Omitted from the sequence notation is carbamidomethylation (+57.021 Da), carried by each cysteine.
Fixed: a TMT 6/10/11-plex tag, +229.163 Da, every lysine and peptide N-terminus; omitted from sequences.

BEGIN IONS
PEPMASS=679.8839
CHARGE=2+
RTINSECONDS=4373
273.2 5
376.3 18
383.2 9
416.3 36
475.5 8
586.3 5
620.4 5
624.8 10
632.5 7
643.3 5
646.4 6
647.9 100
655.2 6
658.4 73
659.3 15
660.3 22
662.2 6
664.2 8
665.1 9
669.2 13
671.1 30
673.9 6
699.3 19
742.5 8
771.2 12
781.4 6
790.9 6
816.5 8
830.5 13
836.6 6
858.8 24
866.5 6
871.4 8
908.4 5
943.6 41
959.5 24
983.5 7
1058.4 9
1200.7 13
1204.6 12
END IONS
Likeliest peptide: ADIGLPYPQR
ID confidence: 0.99
Modifications: only the fixed ones
Molecular formula: C59[13C]4H100N15[15N]O17
Monoisotopic mass: 1357.7557 Da
Precursor mass error: -1.8 ppm
Matched intensity: 35%
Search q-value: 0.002
Protein: ZZ-type zinc finger-containing protein 3 (ZZZ3, Q8IYH5)
Precursor neutral mass: 1357.753 Da
Peaks accounted for:
943.6 y8
416.3 b2
671.1 parent-H2O++
959.5 b7
660.3 y5
699.3 b5
830.5 y7
383.2 y3-NH3
1058.4 y9
586.3 b4
273.2 a1
643.3 y5-NH3

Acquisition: The biological source of the sample is Homo sapiens. Experimental condition: fraction: 2. Cleaved with trypsin. Precursors were fragmented using CID; instrument: Orbitrap Fusion Lumos. Expect fragment mass errors of up to 0.5 m/z.